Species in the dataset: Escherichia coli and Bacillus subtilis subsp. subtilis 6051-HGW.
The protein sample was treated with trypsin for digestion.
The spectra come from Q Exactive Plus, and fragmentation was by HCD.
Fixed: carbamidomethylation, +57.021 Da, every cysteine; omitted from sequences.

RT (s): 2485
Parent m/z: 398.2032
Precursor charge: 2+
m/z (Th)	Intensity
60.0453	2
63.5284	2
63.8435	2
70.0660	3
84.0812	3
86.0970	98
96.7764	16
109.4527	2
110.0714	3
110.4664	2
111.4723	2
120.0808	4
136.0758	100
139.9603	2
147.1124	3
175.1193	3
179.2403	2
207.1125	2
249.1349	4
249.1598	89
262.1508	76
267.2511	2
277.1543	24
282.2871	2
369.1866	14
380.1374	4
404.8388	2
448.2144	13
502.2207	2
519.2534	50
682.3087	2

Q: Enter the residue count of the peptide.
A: The peptide is 7 residues long.

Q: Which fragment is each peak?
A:
* 136.0758 = immonium Y
* 86.0970 = immonium L/I
* 249.1598 = a2+
* 262.1508 = y2+
* 519.2534 = y5+
* 277.1543 = b2+
* 448.2144 = y4+
* 175.1193 = y1+
* 502.2207 = y5-NH3+
* 682.3087 = y6+
* 60.0453 = immonium S

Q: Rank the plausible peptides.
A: LYAADSR, firm, 99%

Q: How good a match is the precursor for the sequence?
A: The calculated m/z equals 398.2034; accordingly, the error equals -0.5 ppm.